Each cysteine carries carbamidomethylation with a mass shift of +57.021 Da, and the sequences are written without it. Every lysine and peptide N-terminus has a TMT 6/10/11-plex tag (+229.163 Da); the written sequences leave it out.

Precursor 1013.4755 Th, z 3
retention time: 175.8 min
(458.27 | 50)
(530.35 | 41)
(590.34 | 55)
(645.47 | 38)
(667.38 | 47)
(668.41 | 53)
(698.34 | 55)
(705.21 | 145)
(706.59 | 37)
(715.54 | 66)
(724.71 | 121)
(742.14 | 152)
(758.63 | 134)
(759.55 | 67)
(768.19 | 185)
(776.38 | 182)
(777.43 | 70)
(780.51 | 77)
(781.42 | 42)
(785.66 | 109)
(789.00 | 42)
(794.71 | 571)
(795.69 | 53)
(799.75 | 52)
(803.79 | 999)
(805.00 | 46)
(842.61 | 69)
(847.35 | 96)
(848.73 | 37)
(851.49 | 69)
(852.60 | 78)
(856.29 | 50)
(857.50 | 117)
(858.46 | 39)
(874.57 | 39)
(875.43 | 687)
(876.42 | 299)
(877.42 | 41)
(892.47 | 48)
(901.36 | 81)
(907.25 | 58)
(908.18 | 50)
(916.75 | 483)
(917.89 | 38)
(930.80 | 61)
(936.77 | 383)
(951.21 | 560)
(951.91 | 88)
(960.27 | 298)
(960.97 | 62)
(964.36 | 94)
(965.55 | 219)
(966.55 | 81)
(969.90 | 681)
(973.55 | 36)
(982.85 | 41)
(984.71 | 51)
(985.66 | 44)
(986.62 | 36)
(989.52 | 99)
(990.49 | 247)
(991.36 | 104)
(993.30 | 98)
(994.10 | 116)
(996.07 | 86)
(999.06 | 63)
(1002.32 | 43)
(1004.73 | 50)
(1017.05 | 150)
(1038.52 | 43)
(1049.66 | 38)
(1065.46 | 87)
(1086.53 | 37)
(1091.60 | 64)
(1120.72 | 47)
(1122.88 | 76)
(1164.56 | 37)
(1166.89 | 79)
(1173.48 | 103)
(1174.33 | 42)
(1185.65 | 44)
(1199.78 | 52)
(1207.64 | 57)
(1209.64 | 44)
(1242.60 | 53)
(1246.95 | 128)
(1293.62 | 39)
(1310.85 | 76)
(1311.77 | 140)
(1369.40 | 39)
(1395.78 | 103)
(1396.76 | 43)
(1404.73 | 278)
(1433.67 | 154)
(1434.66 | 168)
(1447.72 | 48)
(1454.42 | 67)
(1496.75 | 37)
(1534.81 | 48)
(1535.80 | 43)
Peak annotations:
458.27  b2+
724.71  b10++
768.19  b11++
803.79  b12++
892.47  y8-H2O+
916.75  b14++
951.21  b15-H2O++
960.27  b15++
965.55  b6+
966.55  b6+ isotope
990.49  y9-NH3+
991.36  y9-NH3+ isotope
1065.46  b17++
1173.48  b19++
1207.64  y11+
1209.64  b8+
1246.95  b20++
1293.62  b9-NH3+
1433.67  y13+
1434.66  y13+ isotope
1447.72  b10+
1534.81  b11+
1535.80  b11+ isotope
Potential peptides:
  IDSYQEPFTHSAPESIPDTFEDAVN, probability 99%
Molecular formula: C132[13C]4H197N30[15N]O48
Calculated monoisotopic mass: 3037.4032 Da
Precursor mass error: +0.5 ppm
Explained intensity: 36%
Source protein: NAD-dependent malic enzyme, mitochondrial (ME2, P23368)
Residues: 358-382
Species: Homo sapiens
Termini: one end was not made by the enzyme

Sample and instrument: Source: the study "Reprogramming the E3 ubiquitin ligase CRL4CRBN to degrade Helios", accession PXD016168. The origin of the sample is Homo sapiens. Sample conditions: run type: fraction series; strain: Jurkat; material: cells; health: T-cell acute lymphoblastic leukemia cell line; time: 4 hours; tmt channels: vehicle (DMSO) x3, ALV1 1 µM, ALV2 1 µM; fraction: 22. Proteolysis was carried out with trypsin. Fragment spectra were generated by CID and measured on Orbitrap Fusion Lumos. Expect fragment mass errors of up to 0.5 m/z.